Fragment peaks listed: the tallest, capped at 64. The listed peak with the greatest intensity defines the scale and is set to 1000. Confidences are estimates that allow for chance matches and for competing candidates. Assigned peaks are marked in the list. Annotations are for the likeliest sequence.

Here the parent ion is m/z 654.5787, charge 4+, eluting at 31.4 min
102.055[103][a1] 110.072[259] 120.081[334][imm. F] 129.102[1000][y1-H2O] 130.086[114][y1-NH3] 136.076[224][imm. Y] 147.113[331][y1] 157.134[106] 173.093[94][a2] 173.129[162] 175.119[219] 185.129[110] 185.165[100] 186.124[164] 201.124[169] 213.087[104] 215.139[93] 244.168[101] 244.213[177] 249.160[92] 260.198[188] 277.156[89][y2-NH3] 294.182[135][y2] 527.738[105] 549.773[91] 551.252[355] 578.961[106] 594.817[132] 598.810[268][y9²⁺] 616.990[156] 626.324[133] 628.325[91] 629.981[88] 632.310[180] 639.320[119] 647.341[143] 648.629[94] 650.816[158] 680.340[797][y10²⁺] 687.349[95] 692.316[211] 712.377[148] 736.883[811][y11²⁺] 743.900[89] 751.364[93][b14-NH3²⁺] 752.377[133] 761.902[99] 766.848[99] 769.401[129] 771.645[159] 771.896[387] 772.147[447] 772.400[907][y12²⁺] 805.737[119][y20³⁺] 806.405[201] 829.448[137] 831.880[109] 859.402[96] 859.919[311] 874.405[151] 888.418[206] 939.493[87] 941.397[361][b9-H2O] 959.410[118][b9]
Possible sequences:
- EAGSQKDENLALYVENQFREFK (0.90)
Elemental formula: C115H175N31O39 | Error: +7.4 ppm | Bonds covered: 8 of 21 | From protein: Transferrin receptor protein 1 (TFRC, P02786) | Location: 156-177 | Neutral mass: 2614.286 Da

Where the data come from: Species sampled: Homo sapiens. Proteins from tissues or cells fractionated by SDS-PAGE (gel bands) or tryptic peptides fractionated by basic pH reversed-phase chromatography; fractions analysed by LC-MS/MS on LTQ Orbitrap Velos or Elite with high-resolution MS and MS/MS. Experimental condition: clinical group: histologically normal; time: fetal; material: ovary; extract: basic reversed-phase peptide fractionation; method: basic reversed-phase fractionation, LTQ Orbitrap Velos; fraction: 25. Proteins were cut into peptides with trypsin. Acquired with HCD fragmentation.